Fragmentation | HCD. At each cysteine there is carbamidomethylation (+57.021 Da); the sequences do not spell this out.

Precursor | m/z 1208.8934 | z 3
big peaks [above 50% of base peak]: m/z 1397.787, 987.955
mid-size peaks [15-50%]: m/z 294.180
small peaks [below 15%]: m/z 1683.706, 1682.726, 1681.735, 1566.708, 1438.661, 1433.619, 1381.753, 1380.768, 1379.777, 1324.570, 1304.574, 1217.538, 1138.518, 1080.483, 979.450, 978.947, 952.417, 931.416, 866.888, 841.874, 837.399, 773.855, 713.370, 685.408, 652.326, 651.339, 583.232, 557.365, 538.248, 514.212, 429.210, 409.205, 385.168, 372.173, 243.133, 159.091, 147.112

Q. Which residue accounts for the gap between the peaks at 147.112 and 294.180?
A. The step is 147.068; phenylalanine (F) has residue mass 147.068 and matches it.

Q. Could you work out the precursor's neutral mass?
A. Result 3623.658 Da; calc: (m/z − 1.00728) × 3.

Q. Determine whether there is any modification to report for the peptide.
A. Modified: yes (oxidation on M7).

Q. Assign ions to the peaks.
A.
147.112	y1
159.091	imm. W
243.133	internal-IE
294.180	y2
409.205	y3
429.210	internal-IEW
538.248	y4
651.339	y5
773.855	y13^2+
837.399	y7
866.888	y14^2+
931.416	y15^2+
952.417	y8
978.947	y16-H2O^2+
979.450	y16-NH3^2+
987.955	y16^2+
1080.483	y9
1217.538	y10
1304.574	y11
1433.619	y12

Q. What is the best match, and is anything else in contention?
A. SEDKETM(+15.99)EKAVEEKIEWLESHQDADIEDFK (confidence 90%)

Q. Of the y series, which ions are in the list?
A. y1, y2, y3, y4, y5, y7, y8, y9, y10, y11, y12, y13, y14, y15 and y16.

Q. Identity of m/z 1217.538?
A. The signal at m/z 1217.538 corresponds to y10, namely the last 10 residues (HQDADIEDFK), charge 1+.

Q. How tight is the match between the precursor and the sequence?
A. Calculated m/z: 1208.8893; error: +3.4 ppm.